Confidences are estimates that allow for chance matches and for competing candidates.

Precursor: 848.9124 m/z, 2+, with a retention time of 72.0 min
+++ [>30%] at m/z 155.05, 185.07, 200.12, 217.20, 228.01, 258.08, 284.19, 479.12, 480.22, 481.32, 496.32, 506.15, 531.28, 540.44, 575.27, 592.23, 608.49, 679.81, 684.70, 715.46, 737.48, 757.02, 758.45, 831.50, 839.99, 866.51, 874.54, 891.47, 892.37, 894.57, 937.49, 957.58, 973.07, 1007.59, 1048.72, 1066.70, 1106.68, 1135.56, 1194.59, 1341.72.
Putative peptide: QNLFQEAEEFLYR(+10) (99%)
Mods: a heavy SILAC label on R13; Monoisotopic mass: 1695.8132 Da; Precursor error: -1.7 ppm; Cleavages seen: 8 of 12; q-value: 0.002; Protein: Proteasome activator complex subunit 2 (PSME2, Q9UL46); Location: 22-34; Taxon: Homo sapiens
Peak annotations:
- 185.07: y1
- 608.49: y4
- 737.48: y5
- 866.51: y6
- 937.49: y7
- 1066.70: y8
- 1194.59: y9
- 1341.72: y10
- 831.50: b7
- 839.99: precursor-H2O(2+)

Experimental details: Origin (species): Homo sapiens. Experimental condition: strain: HEK293 Flp-In T-REx; material: whole cell lysate; medium: SILAC DMEM high glucose with 10% dialyzed FBS; time: 72 h after siRNA transfection; silac mix: TRABD siRNA versus non-targeting siRNA. Enzyme: trypsin. MS instrument: Orbitrap Ascend | fragmentation: HCD. Low-resolution MS/MS; allow 0.5 m/z on fragment masses.